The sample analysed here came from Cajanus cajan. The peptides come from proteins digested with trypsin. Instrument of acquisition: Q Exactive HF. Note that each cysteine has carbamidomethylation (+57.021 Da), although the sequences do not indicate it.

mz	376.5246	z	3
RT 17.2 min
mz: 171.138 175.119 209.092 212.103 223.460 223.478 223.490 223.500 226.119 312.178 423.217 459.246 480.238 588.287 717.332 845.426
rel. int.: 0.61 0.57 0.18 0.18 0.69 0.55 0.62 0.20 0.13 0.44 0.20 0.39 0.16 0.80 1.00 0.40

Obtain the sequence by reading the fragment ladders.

The neutral mass of the precursor (m/z 376.5246, 3+) is 1126.552 Da.

y series, reading in from the C-terminus, initial value water plus a proton (19.018):
y1 175.119: +156.101 = R
y2 312.178: +137.059 = H
y3 459.246: +147.068 = F
y4 588.287: +129.041 = E
y5 717.332: +129.045 = E
y6 845.426: +128.094 = K
How far from the last y ion to MH+? 282.13 = residues not identified by this step

Sequence with mass gaps: [282.13 Da]KEEFHR.

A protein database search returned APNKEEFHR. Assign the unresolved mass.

APN accounts for the 282.13 gap (calc. 282.133).
The peptide's calculated mass is 1126.552 Da.

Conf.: 0.99
Annotation: 175.119 [y1] | 312.178 [y2] | 459.246 [y3] | 588.287 [y4] | 717.332 [y5] | 845.426 [y6] | 423.217 [y6²⁺] | 480.238 [y7²⁺] | 212.103 [int. PN]